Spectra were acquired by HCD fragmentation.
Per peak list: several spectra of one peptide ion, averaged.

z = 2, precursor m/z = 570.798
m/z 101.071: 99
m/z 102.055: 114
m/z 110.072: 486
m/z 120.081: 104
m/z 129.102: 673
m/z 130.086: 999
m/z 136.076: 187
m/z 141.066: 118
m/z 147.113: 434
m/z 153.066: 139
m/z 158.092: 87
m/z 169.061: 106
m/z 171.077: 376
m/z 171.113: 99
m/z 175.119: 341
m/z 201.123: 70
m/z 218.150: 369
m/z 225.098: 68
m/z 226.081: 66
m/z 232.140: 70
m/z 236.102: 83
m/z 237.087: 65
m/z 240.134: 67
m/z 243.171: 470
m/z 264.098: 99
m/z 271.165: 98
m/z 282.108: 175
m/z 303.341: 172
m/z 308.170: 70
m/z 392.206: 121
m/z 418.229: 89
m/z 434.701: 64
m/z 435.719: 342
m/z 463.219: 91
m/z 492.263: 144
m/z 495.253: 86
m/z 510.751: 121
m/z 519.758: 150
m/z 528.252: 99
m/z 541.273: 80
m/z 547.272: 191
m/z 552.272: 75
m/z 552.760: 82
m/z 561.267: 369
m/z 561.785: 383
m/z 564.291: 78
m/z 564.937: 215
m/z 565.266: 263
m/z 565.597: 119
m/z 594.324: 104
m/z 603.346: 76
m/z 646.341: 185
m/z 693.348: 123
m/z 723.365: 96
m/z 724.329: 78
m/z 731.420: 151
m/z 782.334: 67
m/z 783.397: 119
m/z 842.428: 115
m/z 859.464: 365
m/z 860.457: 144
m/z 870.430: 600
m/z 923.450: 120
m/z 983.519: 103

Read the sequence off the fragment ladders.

Given a precursor m/z of 570.798 and a charge of 2+, the neutral mass equals 1139.581 Da.

y series, C-terminal end first, starting from the mass of water plus a proton (19.018):
y1 147.113: +128.095 = K
y2 218.150: +71.037 = A
y4 418.229: +200.079 = a gap consistent with A + E, or C + P
y5 547.272: +129.043 = E
y6 646.341: +99.069 = V
y7 783.397: +137.056 = H
y8 870.430: +87.033 = S
y9 983.519: +113.089 = L/I
From the final y ion to the whole peptide (MH+): 157.07 = V with the terminal +58.01

b series read N-terminus first; origin at a proton (1.007):
b2 271.165: +270.158 = a gap consistent with N + R
b4 495.253: +224.088 = a gap consistent with H + S
b5 594.324: +99.071 = V
b6 723.365: +129.041 = E
b8 923.450: +200.085 = a gap consistent with A + E
Step from the last b ion to MH+ less water: 199.13 = a gap consistent with A + K

That gives (+58.01)-VLSHVE{200.085}AK; these steps do not settle the rest. Any L could be I.

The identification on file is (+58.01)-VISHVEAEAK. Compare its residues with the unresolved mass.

- AE: calculated 200.080, observed 200.085
Peptide mass: 1139.582 Da (calculated).

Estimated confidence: confident, 99%
Labelled peaks:
147.113 y1
218.150 y2
418.229 y4
547.272 y5
646.341 y6
783.397 y7
392.206 y7++
870.430 y8
435.719 y8++
983.519 y9
492.263 y9++
271.165 b2
495.253 b4
594.324 b5
723.365 b6
923.450 b8
129.102 y1-H2O
201.123 y2-NH3
130.086 a1
243.171 a2
561.785 prec-H2O++
225.098 internal SH
102.055 Imm-E
110.072 Imm-H